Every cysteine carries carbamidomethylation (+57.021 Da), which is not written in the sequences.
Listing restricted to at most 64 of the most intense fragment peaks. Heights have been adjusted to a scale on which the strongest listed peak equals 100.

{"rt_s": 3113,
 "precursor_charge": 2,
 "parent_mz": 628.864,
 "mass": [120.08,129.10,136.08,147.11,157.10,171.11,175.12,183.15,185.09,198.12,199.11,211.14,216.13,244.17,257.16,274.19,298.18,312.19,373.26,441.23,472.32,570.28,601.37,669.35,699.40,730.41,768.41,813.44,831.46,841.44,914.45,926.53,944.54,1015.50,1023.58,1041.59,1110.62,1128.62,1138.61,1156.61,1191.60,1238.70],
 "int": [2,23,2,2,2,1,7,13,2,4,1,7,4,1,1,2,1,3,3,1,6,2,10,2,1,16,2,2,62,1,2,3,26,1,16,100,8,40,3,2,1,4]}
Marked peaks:
y1 +R: 175.12
y2 +V: 274.19
y3 +V: 373.26
y4 +V: 472.32
y5 +E: 601.37
y6 +E: 730.41
y7 +T: 831.46
y8 +L: 944.54
y9 +P: 1041.59
y10 +S: 1128.62
b2 +KS: 216.13
y2-NH3: 257.16
y7-H2O: 813.44
y8-H2O: 926.53
y9-H2O: 1023.58
y10-H2O: 1110.62
b2-H2O: 198.12
b2-NH3: 199.11
int. SP-CO: 157.10
int. PL-CO: 183.15
int. SP: 185.09
int. PL: 211.14
int. SPL: 298.18
int. PLT: 312.19
int. PLTE: 441.23
int. PLTEE: 570.28
int. PLTEEV: 669.35
Candidates:
#1 KSPLTEEVVVR: confident
Share of listed intensity explained: 88%
Backbone bonds with an ion: 10 of 10
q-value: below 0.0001
From protein: NADP-dependent oxidoreductase domain-containing protein (g.31493, A0A1B6H089)
Location: 205-215
Measured neutral mass: 1255.713 Da
Order taken from the database: none

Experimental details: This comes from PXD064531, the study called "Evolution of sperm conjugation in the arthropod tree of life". The study traces how sperm conjugation evolved across arthropods and uses comparative proteomics of spermatostyles (sperm conjugate structures) from true bugs to test for molecular convergence with beetles. Spermatostyles pooled from several males were prepared in two replicate samples per species, each split into four gel slices. Sample conditions: organism: Cuerna striata; material: spermatostyles (pooled from several males); extract: SDS-PAGE gel slice, in-gel tryptic digest; fraction: gel slice 4. The peptides come from proteins digested with trypsin. Instrument | Orbitrap Fusion Lumos.